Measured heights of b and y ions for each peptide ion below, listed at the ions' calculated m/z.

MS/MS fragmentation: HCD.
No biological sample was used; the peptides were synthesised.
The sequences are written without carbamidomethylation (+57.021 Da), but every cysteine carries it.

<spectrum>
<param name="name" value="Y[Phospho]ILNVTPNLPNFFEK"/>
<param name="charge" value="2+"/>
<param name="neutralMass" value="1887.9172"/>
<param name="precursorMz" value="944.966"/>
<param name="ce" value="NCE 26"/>
<mz_values>147.113 276.155 357.121 423.224 470.205 553.287 584.248 603.811 683.316 684.335 710.367 766.909 781.388 784.364 894.472 1008.515 1105.568 1108.544 1206.615 1305.684 1419.727</mz_values>
<intensity_values>1 1 25 4 12 5 15 3 35 3 1 5 32 13 5 3 100 4 72 16 14</intensity_values>
<label>"y1" "y2" "b2" "y3" "b3" "y9^2" "b4" "y10^2" "b5" "y5" "y12^2" "y13^2" "y6" "b6" "y7" "y8" "y9" "b9" "y10" "y11" "y12"</label>
</spectrum>

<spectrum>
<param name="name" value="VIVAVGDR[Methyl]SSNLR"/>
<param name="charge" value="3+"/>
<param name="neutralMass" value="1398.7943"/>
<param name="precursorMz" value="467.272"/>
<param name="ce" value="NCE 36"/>
<mz_values>175.119 213.160 373.717 402.246 459.741 509.275 544.794 576.310 594.328 650.870</mz_values>
<intensity_values>8 20 18 1 6 14 39 4 100 15</intensity_values>
<label>"y1" "b2" "y6^2" "y3" "y8^2" "y9^2" "y10^2" "y5" "y11^2" "y12^2"</label>
</spectrum>

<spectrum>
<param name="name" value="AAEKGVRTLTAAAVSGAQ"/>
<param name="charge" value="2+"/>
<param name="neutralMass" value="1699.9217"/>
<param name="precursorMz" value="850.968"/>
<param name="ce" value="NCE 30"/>
<mz_values>143.081 147.076 218.114 272.124 275.135 362.167 400.219 457.241 461.235 514.298 532.273 549.817 556.309 585.336 603.310 620.854 670.388 712.410 713.904 742.415 777.934 926.542 1027.589 1098.627 1145.627 1169.664 1240.701 1301.717 1339.769 1426.801 1483.823 1554.860</mz_values>
<intensity_values>12 100 37 5 20 61 2 6 13 4 8 18 3 43 4 92 28 7 15 20 21 8 8 11 4 17 36 7 42 11 7 12</intensity_values>
<label>"b2" "y1" "y2" "b3" "y3" "y4" "b4" "b5" "y5" "b10^2" "y6" "b11^2" "b6" "b12^2" "y7" "b13^2" "b14^2" "b7" "b15^2" "b16^2" "b17^2" "b9" "b10" "b11" "y12" "b12" "b13" "y14" "b14" "b15" "b16" "b17"</label>
</spectrum>